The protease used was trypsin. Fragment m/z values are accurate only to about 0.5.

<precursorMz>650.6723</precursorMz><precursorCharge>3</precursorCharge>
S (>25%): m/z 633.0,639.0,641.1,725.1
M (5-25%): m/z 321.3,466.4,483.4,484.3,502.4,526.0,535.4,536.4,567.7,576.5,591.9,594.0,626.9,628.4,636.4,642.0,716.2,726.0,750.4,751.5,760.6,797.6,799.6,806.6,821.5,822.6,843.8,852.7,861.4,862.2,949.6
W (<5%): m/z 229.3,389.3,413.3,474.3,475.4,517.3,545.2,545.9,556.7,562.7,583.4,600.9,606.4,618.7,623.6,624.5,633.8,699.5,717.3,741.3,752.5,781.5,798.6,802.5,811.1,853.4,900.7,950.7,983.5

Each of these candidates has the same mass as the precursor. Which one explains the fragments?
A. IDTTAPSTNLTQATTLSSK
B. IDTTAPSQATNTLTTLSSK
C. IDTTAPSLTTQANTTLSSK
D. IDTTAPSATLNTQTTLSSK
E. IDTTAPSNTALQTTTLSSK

IDTTAPSLTTQANTTLSSK, choice C. b and y ion matches: 10 for A, 10 for B, 18 for C, 10 for D and 10 for E.

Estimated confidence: 99%
Fragment ions:
229.3,b2
321.3,y3
413.3,b4-H2O
484.3,b5-H2O
502.4,b5
526.0,y10^2+
535.4,y5
576.5,y11^2+
591.9,b12-H2O^2+
633.0,y12^2+
636.4,y6
716.2,y14-H2O^2+
725.1,y14^2+
750.4,y7
751.5,y7 isotope
760.6,y15^2+
781.5,b8-H2O
799.6,b8
806.6,b16-H2O^2+
811.1,y16^2+
821.5,y8
822.6,y8 isotope
852.7,y17-H2O^2+
861.4,y17^2+
900.7,b9
949.6,y9
950.7,y9 isotope